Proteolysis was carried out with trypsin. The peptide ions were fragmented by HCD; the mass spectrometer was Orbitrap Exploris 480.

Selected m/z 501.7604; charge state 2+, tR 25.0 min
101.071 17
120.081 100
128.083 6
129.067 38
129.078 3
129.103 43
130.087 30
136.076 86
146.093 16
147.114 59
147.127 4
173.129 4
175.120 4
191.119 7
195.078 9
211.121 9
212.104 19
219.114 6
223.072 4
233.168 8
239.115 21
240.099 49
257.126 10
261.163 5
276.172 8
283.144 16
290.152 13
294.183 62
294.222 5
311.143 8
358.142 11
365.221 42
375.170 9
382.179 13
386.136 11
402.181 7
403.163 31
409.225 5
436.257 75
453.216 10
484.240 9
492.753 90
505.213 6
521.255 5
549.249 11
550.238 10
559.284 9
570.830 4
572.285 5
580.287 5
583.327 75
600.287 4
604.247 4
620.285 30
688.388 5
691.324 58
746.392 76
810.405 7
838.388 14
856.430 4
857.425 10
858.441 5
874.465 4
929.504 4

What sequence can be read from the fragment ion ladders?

Neutral precursor mass: 1001.506 Da, from m/z 501.7604 at charge 2+.

With water plus a proton (19.018) as the starting point, the y ladder from the C-terminus reads:
y1 147.114: +128.096 = K
y2 294.183: +147.069 = F
y3 365.221: +71.038 = A
y4 436.257: +71.036 = A
y5 583.327: +147.070 = F
y6 746.392: +163.065 = Y
Last y ion to MH+: 256.12 = a gap consistent with Q + Q

The steps fix [256.12]YFAAFK, where a mass stands for residues that they leave open.

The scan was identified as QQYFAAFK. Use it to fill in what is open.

QQ weighs 256.117, for the gap of 256.12.
The peptide's calculated mass is 1001.497 Da.

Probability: 99%
Fragment matches:
- y(1), 147.11
- y(2), 294.18
- y(3), 365.22
- y(4), 436.26
- y(5), 583.33
- y(6), 746.39
- b(2), 257.13
- y(1)-H2O, 129.10
- y(1)-NH3, 130.09
- y(2)-H2O, 276.17
- y(7)-NH3, 857.43
- b(2)-H2O, 239.12
- b(2)-NH3, 240.10
- b(3)-H2O, 402.18
- b(3)-NH3, 403.16
- b(4)-H2O, 549.25
- b(4)-NH3, 550.24
- b(5)-H2O, 620.29
- b(6)-H2O, 691.32
- b(7)-H2O, 838.39
- a(1), 101.07
- precursor-H2O^2, 492.75
- int FA-CO, 191.12
- int FA, 219.11
- int YF-CO, 283.14
- int FAA, 290.15
- int YF, 311.14
- int YFA, 382.18
- int YFAA, 453.22
- Imm-F, 120.08
- Imm-Y, 136.08